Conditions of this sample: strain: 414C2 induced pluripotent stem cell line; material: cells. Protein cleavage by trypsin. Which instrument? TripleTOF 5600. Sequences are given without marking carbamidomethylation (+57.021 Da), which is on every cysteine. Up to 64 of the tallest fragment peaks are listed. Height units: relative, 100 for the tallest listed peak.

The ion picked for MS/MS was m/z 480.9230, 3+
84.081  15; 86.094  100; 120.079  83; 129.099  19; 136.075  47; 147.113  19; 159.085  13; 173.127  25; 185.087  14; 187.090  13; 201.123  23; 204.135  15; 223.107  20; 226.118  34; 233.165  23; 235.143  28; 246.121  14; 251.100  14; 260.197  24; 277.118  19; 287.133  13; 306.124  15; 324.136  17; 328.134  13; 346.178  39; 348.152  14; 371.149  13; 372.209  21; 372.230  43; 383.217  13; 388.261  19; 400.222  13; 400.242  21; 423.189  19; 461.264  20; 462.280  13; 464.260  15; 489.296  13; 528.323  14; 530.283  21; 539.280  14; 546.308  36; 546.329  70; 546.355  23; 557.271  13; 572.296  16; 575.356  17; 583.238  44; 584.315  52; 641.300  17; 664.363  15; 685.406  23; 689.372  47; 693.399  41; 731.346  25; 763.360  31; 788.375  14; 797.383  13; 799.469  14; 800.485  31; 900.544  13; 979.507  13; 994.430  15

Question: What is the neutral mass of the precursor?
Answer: The neutral mass is 1439.747 Da, from (m/z − 1.00728) × 3.

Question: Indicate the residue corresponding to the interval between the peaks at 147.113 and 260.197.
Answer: gap=113.084; residue=leucine or isoleucine (L/I); residue mass=113.084

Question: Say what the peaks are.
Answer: 147.11 = y1 +K; 260.20 = y2 +L; 388.26 = y4 +GA; 489.30 = y5 +T; 546.33 = y6 +G; 693.40 = y7 +F; 539.28 = y11++; 201.12 = b2 +LS; 528.32 = y6-H2O; 530.28 = y11-H2O++; 346.18 = b3-H2O; 731.35 = b7-NH3; 173.13 = a2; 287.13 = int(GTGA); 84.08 = Imm-K-NH3; 86.09 = Imm-L/I; 120.08 = Imm-F; 136.08 = Imm-Y

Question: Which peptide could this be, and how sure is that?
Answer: LSYVGNNFGTGALK
Probability correct: 0.99

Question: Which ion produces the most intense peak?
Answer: m/z 86.094 is labelled Imm-L/I, which refers to the immonium ion of leucine or isoleucine.

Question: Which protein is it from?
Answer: DNA-directed RNA polymerase I subunit RPA49 (POLR1E, Q9GZS1), residues 67 to 80.